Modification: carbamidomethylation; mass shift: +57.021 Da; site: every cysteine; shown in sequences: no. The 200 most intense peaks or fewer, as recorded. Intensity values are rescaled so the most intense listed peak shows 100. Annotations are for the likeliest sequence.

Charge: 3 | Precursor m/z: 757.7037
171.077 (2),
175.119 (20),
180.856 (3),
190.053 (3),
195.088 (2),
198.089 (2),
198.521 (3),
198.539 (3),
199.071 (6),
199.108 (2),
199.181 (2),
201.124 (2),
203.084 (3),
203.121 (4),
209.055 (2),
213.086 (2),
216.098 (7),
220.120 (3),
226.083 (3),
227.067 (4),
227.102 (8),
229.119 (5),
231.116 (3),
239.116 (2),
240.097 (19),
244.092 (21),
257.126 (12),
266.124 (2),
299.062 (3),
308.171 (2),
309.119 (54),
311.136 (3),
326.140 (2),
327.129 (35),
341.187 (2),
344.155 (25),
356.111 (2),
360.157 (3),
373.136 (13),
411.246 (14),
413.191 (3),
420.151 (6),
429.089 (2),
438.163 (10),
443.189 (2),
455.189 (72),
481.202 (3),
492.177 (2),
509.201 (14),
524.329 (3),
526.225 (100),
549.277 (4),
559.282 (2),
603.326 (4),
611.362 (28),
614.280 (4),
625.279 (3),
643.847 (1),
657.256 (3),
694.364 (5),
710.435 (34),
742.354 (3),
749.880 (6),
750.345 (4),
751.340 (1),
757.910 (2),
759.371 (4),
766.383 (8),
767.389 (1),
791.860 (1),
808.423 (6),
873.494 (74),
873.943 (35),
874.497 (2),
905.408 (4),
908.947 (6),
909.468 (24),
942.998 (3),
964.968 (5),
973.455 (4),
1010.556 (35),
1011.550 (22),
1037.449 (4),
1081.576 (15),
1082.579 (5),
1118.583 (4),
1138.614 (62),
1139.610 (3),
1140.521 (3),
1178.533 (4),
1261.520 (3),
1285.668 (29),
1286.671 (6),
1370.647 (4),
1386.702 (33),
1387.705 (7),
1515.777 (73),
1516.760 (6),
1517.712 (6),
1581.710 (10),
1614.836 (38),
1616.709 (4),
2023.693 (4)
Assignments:
m/z 175.119: y1 +R
m/z 411.246: y3 +HV
m/z 524.329: y4 +L
m/z 611.362: y5 +S
m/z 710.435: y6 +V
m/z 873.494: y7 +Y
m/z 1010.556: y8 +H
m/z 1081.576: y9 +A
m/z 1138.614: y10 +G
m/z 1285.668: y11 +F
m/z 1515.777: y13 +ET
m/z 1614.836: y14 +V
m/z 908.947: y16^2 +AM
m/z 199.071: b2 +(-17.03)-QS
m/z 327.129: b3 +Q
m/z 455.189: b4 +Q
m/z 526.225: b5 +A
m/z 657.256: b6 +M
m/z 749.880: y13-NH3^2
m/z 309.119: b3-H2O
m/z 438.163: b4-NH3
m/z 509.201: b5-NH3
m/z 171.077: a2
m/z 198.089: int(SQ-H2O)
m/z 201.124: int(SL)
m/z 203.084: int(AM)
m/z 203.121: int(MV-CO)
m/z 216.098: int(SQ)
m/z 229.119: int(VE)
m/z 231.116: int(MV)
m/z 257.126: int(QQ)
m/z 266.124: int(GAH)
m/z 344.155: int(SQQ)
m/z 360.157: int(MVE)
m/z 413.191: int(FGAH)
m/z 874.497: y7 13C
m/z 1082.579: y9 13C
m/z 1139.610: y10 13C
m/z 1286.671: y11 13C
First choice: (-17.03)-QSQQAMVETFGAHYVSLHVR
Probability: 99%
PTMs: cyclisation to pyroglutamate on the N-terminus; Calculated mass: 2270.0902 Da; Share of listed intensity explained: 69%; Backbone bonds with an ion: 16 of 19; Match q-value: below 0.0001; Protein's organism: Sordaria macrospora; Neutral mass: 2270.089 Da; Order not fixed by the main ion series: Q1-S2, E8-T9, H18-V19

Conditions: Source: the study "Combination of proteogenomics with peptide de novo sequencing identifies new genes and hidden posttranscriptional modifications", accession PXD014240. The analysed material came from Sordaria macrospora. Recorded for this sample: strain: R19027 (wild type); genotype: wild type; genome: PRJNA391581; material: mycelium; time: 7 days; medium: BMM liquid medium; method: trypsin digestion, pH 8. Proteolytic enzyme: trypsin.